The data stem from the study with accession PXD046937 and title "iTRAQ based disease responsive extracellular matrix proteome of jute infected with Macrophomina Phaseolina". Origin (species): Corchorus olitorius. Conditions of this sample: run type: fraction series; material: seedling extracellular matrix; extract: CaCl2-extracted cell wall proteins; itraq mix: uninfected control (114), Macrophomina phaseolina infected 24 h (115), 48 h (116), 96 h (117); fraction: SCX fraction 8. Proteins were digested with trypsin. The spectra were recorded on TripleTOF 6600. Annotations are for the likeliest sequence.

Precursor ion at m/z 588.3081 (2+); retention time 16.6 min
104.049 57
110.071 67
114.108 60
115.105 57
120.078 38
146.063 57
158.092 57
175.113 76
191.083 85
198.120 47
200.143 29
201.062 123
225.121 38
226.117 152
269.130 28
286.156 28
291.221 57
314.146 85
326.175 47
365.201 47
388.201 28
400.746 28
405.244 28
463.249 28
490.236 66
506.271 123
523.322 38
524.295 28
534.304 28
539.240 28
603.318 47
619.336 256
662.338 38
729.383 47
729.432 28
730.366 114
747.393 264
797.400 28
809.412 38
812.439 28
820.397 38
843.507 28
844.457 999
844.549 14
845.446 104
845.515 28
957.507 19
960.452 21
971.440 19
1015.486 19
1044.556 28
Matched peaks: [(175.113, "y1"), (506.271, "y4"), (619.336, "y5"), (747.393, "y6"), (844.457, "y7"), (957.507, "y8"), (1044.556, "y9"), (158.092, "y1-NH3"), (286.156, "y2-H2O"), (729.383, "y6-H2O"), (730.366, "y6-NH3"), (365.201, "y6-H2O^2"), (201.062, "b2-H2O"), (314.146, "b3-H2O"), (539.240, "b5-H2O"), (104.049, "a1"), (191.083, "a2"), (198.120, "PQ-CO internal"), (226.117, "PQ internal"), (845.446, "y7+i")]
Candidate: MSLPQLTTER, very strong
PTMs: none; Calculated mass: 1174.6016 Da; Intensity explained: 71%; Bonds covered: 7 of 9; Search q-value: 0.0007; Organism: Corchorus olitorius; Order taken from the database: T7-E9